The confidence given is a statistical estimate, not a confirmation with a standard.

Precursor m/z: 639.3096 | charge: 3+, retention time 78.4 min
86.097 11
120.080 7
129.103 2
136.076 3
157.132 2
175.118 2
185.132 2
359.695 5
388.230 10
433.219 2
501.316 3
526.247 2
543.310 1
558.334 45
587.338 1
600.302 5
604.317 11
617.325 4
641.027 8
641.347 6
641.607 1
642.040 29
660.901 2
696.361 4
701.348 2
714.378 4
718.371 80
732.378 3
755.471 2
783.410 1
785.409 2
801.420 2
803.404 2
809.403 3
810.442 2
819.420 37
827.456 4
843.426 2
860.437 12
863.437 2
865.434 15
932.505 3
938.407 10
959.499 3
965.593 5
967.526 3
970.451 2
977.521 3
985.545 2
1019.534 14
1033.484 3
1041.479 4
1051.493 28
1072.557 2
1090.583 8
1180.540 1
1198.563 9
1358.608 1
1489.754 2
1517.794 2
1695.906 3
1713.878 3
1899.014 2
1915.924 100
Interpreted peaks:
- y1+, 175.118
- y3+, 388.230
- y4+, 501.316
- y5+, 558.334
- y6+, 718.371
- y7+, 865.434
- y7++, 433.219
- y14++, 819.420
- b8+, 938.407
- b9+, 1051.493
- b9++, 526.247
- b10+, 1198.563
- b11+, 1358.608
- y6-NH3+, 701.348
- b9-H2O+, 1033.484
- b10-H2O+, 1180.540
- precursor+, 1915.924
- imm. L/I, 86.097
- imm. F, 120.080
- imm. Y, 136.076
Candidates, best first:
1. YDTEKTAELFC[+57.0215]GIVNR (high, 99%)
Molecular formula: C83H130N22O28S | Calculated mass: 1914.9146 Da | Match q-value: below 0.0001 | Source protein: Ribonuclease T (rnt, Q3K7J7) | Order taken from the database: Y1-D2, T3-E8, V14-N15

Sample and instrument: Species: Pseudomonas fluorescens. Pseudomonas fluorescens isolates from an apple packhouse that inhibit Listeria on solid media were profiled by whole-cell lysate proteomics to compare secretion system proteins, especially the type VI secretion system, among strains. Four strains were analysed. Conditions of this sample: material: cells; medium: BHI broth; time: 24 h growth; extract: whole-cell lysate, tryptic digest. Digestion: trypsin. Acquisition was done on TripleTOF 6600.